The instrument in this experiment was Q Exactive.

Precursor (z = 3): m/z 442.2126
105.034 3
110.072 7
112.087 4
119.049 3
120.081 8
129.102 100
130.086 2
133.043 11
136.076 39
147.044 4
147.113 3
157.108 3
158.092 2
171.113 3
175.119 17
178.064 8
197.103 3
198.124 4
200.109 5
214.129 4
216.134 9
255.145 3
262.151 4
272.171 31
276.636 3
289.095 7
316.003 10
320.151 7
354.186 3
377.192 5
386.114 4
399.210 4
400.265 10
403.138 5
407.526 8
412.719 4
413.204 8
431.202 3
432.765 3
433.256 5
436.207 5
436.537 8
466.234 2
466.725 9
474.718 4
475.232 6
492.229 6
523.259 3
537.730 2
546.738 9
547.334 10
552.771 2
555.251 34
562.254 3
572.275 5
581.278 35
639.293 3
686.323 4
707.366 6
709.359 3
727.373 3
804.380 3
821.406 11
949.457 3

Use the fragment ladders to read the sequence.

The neutral mass is 1323.616 Da for the 3+ precursor at m/z 442.2126.

Series: y; read from: C-terminus; start: water plus a proton (19.018):
y1 175.119: +156.101 = R
y2 272.171: +97.052 = P
y3 400.265: +128.094 = K
y4 547.334: +147.069 = F
y5 707.366: +160.032 = C(+57.02)
y6 821.406: +114.040 = N
y7 949.457: +128.051 = Q
Delta (MH+ - last y): 375.17 = unidentified residues

The steps fix <375.17>QNC[+57.0215]FKPR, where a mass stands for residues that they leave open.

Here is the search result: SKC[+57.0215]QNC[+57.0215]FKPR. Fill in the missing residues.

375.17: SKC[+57.0215], 375.158 by calculation
Peptide mass: 1323.618 Da (calculated).

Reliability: 0.99
Marked peaks:
* 175.119 = y1 +R
* 272.171 = y2 +P
* 400.265 = y3 +K
* 547.334 = y4 +F
* 707.366 = y5 +C[+57.0215]
* 354.186 = y5^2
* 821.406 = y6 +N
* 949.457 = y7 +Q
* 475.232 = y7^2
* 555.251 = y8^2 +C[+57.0215]
* 413.204 = y9^3 +K
* 216.134 = b2 +SK
* 157.108 = y1-H2O
* 158.092 = y1-NH3
* 255.145 = y2-NH3
* 804.380 = y6-NH3
* 466.725 = y7-NH3^2
* 546.738 = y8-NH3^2
* 198.124 = b2-H2O
* 436.207 = parent-H2O^3
* 436.537 = parent-NH3^3
* 403.138 = int. C[+57.0215]QN
* 112.087 = immonium R-NH3
* 120.081 = immonium F
* 133.043 = immonium C(cam)